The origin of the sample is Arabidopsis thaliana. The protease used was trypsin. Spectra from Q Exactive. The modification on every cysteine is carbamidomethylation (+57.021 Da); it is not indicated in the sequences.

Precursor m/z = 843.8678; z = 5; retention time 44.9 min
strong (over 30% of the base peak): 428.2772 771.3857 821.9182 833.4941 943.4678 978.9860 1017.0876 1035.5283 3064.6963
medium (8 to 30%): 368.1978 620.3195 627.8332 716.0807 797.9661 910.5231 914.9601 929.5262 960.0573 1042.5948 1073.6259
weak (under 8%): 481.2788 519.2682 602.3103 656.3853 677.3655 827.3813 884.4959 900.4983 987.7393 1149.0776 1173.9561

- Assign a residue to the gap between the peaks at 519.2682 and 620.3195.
  Delta = 101.0513; match: threonine (T) (residue mass 101.0477).

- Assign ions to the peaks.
  y3 +PRR at 428.2772; y5 +ID at 656.3853; y7 +LD at 884.4959; y11++ at 627.8332; y12++ +V at 677.3655; y14++ +GM at 771.3857; y15++ +T at 821.9182; y16++ +W at 914.9601; y17++ +G at 943.4678; y18++ +A at 978.9860; y19++ +L at 1035.5283; y21++ +NI at 1149.0776; b5 at 519.2682; b6 +T at 620.3195; b9 +PVI at 929.5262; b10 +L at 1042.5948; b15++ at 797.9661; b16++ +A at 833.4941; b18++ +PG at 910.5231; b19++ +V at 960.0573; b20++ +N at 1017.0876; b21++ +I at 1073.6259; b21+++ at 716.0807; b6-H2O at 602.3103; internal PGVNI at 481.2788

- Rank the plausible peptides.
  #1 GPNHLTPVILKPDVIAPGVNILAGWTGMVGPTDLDIDPRR, 0.99

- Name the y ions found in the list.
  y3, y5, y7, y11, y12, y14, y15, y16, y17, y18, y19 and y21.

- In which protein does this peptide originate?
  Subtilisin-like protease SBT1.4 (SBT1.4, Q9LVJ1), residues 497 to 536; it is shared, with other genes numbering 2.